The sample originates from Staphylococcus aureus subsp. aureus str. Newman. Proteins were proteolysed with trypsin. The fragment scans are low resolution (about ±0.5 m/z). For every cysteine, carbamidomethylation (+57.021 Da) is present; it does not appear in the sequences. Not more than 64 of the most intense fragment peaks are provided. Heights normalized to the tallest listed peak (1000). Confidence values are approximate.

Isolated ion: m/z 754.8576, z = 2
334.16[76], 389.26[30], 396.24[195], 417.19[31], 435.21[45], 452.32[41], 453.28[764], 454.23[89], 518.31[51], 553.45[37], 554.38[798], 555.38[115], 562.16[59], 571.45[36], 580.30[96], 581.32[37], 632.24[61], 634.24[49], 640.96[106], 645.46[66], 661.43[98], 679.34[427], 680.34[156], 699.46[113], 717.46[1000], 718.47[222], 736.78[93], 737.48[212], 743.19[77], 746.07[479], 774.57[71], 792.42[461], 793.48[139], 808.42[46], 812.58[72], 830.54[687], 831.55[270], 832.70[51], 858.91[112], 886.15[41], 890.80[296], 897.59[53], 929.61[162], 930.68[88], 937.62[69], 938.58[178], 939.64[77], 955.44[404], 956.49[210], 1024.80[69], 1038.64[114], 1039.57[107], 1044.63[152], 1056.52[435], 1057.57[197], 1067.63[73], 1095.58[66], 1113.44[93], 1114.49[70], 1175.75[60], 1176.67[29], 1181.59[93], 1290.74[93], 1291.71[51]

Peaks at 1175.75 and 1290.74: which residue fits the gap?
A difference of 114.99 is observed; it matches aspartate (D), residue mass 115.03.

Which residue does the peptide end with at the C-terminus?
Arginine (R)

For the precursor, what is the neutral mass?
1507.701 Da = 2 × (m/z − 1.00728).

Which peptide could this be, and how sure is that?
1. AFDMDVLYTGPNR(+10): 99%

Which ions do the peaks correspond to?
ion	m/z
y3	396.24
y4	453.28
y5	554.38
y6	717.46
y7	830.54
y8	929.61
y9	1044.63
y10	1175.75
y11	1290.74
b3	334.16
b5	580.30
b6	679.34
b7	792.42
b8	955.44
b9	1056.52
b10	1113.44
y4-18	435.21
y6-18	699.46
y7-18	812.58
b5-18	562.16
b8-18	937.62
b10-18	1095.58
precursor-18^2	746.07
y4+i	454.23
y5+i	555.38
b5+i	581.32
b6+i	680.34
y6+i	718.47
b7+i	793.48
y7+i	831.55
y8+i	930.68
b8+i	956.49
b9+i	1057.57
b10+i	1114.49
y10+i	1176.67
y11+i	1291.71

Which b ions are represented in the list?
b3, b5, b6, b7, b8, b9 and b10.